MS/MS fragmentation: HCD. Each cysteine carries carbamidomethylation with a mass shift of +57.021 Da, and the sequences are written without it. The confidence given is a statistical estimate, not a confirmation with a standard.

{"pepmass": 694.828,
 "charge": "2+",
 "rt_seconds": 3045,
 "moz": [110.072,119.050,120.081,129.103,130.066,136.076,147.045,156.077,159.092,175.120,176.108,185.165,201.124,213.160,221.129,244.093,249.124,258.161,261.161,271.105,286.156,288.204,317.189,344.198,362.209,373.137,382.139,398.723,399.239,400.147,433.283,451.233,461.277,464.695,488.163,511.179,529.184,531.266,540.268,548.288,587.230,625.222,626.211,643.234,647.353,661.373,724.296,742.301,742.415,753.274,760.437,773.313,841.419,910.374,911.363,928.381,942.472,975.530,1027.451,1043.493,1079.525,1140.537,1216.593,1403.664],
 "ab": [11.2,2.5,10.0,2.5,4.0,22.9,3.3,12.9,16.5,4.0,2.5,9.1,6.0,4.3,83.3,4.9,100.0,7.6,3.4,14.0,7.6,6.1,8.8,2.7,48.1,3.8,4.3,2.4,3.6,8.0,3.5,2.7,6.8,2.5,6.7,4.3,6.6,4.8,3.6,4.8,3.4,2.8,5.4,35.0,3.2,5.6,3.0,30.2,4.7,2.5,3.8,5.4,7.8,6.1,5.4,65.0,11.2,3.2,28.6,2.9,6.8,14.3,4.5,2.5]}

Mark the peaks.
y1 156.077, y2 271.105, y3 400.147, y5 643.234, y6 742.301, y7 928.381, y7^2 464.695, y8 1027.451, y9 1140.537, b2 249.124, b3 362.209, b4 461.277, b5 647.353, y3-H2O 382.139, y4-H2O 511.179, y5-H2O 625.222, y5-NH3 626.211, y6-H2O 724.296, y7-H2O 910.374, y7-NH3 911.363, b3-H2O 344.198, a2 221.129, a4 433.283, internal LV-CO 185.165, internal LV 213.160, internal NE 244.093, internal VW-CO 258.161, internal FL 261.161, internal VW 286.156, internal NEE 373.137, internal LVW 399.239, internal NEED 488.163, imm H 110.072, imm F 120.081, imm W 159.092

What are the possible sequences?
- TFLVWVNEEDH [99%]

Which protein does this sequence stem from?
Creatine kinase B-type (CKB, P12277), residues 224 to 234.

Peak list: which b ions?
b2, b3, b4 and b5.

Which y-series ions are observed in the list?
y1, y2, y3, y5, y6, y7, y8 and y9.

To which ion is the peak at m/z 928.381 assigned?
The annotation at m/z 928.381 is y7, which stands for the last 7 residues (WVNEEDH), charge 1+.